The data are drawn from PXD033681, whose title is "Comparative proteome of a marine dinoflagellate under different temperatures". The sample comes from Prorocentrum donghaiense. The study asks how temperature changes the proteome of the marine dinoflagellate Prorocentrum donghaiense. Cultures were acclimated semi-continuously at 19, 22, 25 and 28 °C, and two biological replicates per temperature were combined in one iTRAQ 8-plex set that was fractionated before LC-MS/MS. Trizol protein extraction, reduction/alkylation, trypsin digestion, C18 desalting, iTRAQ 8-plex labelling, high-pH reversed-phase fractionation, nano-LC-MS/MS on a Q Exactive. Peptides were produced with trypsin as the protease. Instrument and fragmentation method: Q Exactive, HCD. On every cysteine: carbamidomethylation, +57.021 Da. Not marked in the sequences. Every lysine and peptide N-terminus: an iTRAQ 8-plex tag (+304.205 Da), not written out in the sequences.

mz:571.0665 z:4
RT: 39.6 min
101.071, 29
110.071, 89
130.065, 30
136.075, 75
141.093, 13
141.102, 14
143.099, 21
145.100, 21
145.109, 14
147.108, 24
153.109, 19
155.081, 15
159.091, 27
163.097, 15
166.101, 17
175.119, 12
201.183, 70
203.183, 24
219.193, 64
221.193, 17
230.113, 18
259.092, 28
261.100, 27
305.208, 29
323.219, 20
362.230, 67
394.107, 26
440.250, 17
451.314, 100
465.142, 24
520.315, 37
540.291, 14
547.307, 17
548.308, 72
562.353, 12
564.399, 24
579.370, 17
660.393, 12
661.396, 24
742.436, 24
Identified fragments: 451.31 is y1; 579.37 is y2; 742.44 is y3; 440.25 is y4 2+; 540.29 is y6 2+; 362.23 is b1; 548.31 is b2; 661.40 is b3; 562.35 is y2-NH3; 520.32 is a2; 230.11 is internal QT; 101.07 is immonium Q; 110.07 is immonium H; 136.08 is immonium Y; 159.09 is immonium W; 305.21 is intact tag
Leading candidate: GWLQTQAIAEHYQK - 99%
Molecular formula: C90[13C]14H161N27[15N]2O28
Precursor mass error: -4.7 ppm
Backbone bonds with an ion: 8 of 13
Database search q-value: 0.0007
Source protein: Uncharacterized protein (PCOR1329_LOCUS64377, A0ABN9W615)
Position in protein: 109-122
Order taken from the database: Q4-I8, A9-E10